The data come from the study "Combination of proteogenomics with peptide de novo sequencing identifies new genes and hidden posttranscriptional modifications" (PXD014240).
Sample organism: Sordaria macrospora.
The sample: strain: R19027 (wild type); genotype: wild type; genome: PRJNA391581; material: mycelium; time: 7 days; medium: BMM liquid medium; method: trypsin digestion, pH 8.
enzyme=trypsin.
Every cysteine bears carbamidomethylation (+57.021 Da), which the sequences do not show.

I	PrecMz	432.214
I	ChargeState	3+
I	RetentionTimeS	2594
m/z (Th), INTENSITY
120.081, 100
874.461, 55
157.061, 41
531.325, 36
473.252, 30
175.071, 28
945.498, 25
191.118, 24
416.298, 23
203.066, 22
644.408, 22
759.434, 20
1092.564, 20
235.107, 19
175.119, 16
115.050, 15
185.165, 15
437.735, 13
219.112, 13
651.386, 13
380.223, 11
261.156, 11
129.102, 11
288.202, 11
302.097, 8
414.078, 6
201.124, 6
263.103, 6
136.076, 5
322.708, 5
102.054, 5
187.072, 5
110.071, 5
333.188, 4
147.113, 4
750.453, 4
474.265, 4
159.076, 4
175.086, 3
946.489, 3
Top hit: SDFADDIDKLR 99%
Mods: none
Monoisotopic mass: 1293.6201 Da
Explained intensity: 77%
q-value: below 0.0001
Source protein: polynucleotide adenylyltransferase (SMACR_01232, A0A8S8ZPX7)
Protein positions: 483-493
Taxon: Sordaria macrospora
Precursor neutral mass: 1293.620 Da
What each peak is: 120.081 -> imm(F); 874.461 -> y7; 531.325 -> y4; 473.252 -> y8++; 175.071 -> a2; 945.498 -> y8; 191.118 -> int. FA-CO; 416.298 -> y3; 203.066 -> b2; 644.408 -> y5; 759.434 -> y6; 1092.564 -> y9; 235.107 -> int. DF-CO; 175.119 -> y1; 437.735 -> y7++; 219.112 -> int. FA; 380.223 -> y6++; 288.202 -> y2; 302.097 -> int. ADD; 263.103 -> int. DF; 322.708 -> y5++; 187.072 -> int. AD; 159.076 -> int. AD-CO